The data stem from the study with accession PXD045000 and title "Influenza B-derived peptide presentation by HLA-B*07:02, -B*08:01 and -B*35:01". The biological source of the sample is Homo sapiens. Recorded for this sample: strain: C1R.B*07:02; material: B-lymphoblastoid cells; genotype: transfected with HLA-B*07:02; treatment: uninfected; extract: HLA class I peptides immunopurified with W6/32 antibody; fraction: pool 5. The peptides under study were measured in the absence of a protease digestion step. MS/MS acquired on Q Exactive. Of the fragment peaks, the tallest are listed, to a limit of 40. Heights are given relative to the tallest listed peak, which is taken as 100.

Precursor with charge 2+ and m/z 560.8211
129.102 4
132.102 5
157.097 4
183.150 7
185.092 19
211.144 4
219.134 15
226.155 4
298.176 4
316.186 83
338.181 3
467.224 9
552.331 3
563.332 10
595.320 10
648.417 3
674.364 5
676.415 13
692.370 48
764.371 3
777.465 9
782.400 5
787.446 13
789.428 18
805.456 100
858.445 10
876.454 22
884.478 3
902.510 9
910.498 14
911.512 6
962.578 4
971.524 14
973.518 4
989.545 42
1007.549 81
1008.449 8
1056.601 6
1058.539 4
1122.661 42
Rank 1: LPKSHLEPSL
ID confidence: 99%
Molecular formula: C51H85N13O15
Mass error: -1.0 ppm
Share of listed intensity explained: 77%
Organism: Homo sapiens
Peak labels: [(132.102, "y_1+"), (157.097, "internal-PS-CO"), (183.150, "a_2+"), (185.092, "internal-PS"), (211.144, "b_2+"), (219.134, "y_2+"), (226.155, "internal-PK"), (298.176, "y_3-H2O+"), (316.186, "y_3+"), (338.181, "internal-SHL"), (467.224, "internal-SHLE"), (563.332, "b_5+"), (648.417, "a_6+"), (676.415, "b_6+"), (692.370, "internal-PKSHLE"), (777.465, "a_7+"), (782.400, "y_7+"), (787.446, "b_7-H2O+"), (805.456, "b_7+"), (902.510, "b_8+"), (910.498, "y_8+"), (971.524, "b_9-H2O+"), (989.545, "b_9+"), (1007.549, "y_9+")]